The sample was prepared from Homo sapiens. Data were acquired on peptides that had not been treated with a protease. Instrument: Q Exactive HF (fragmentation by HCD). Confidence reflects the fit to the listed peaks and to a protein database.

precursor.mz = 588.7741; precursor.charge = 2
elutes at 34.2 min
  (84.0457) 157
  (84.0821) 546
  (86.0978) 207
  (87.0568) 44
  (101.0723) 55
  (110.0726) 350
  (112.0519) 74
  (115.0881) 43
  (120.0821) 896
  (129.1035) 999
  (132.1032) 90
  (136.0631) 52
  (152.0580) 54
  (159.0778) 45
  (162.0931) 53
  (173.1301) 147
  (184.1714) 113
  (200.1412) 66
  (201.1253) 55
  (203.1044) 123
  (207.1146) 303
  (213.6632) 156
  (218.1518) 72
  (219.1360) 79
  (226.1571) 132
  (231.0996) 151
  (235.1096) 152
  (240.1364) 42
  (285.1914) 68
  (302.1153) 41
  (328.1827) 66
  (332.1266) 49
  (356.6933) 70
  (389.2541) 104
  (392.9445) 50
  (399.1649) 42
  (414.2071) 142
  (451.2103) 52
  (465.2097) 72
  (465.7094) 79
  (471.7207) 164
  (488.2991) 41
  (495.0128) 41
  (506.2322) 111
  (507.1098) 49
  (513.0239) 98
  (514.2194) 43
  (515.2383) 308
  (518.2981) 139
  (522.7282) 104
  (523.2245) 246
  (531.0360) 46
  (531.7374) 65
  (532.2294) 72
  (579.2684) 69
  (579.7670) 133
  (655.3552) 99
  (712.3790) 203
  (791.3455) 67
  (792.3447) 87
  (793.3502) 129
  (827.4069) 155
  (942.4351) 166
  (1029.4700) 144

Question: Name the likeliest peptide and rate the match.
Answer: FSDDGHERTL
ID confidence: high, 99%

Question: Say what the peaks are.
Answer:
| m/z | ion |
|---|---|
| 84.0457 | immonium E-18 |
| 86.0978 | immonium L/I |
| 110.0726 | immonium H |
| 120.0821 | immonium F |
| 132.1032 | y1 |
| 207.1146 | a2 |
| 235.1096 | b2 |
| 328.1827 | y5^2+ |
| 332.1266 | b3-18 |
| 356.6933 | y6^2+ |
| 389.2541 | y3 |
| 414.2071 | y7^2+ |
| 471.7207 | y8^2+ |
| 506.2322 | y9-18^2+ |
| 514.2194 | b9-18^2+ |
| 515.2383 | y9^2+ |
| 518.2981 | y4 |
| 523.2245 | b9^2+ |
| 579.7670 | precursor-18^2+ |
| 655.3552 | y5 |
| 712.3790 | y6 |
| 827.4069 | y7 |
| 942.4351 | y8 |
| 1029.4700 | y9 |

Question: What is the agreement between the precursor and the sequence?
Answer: Error +11.0 ppm vs. calculated m/z 588.7676.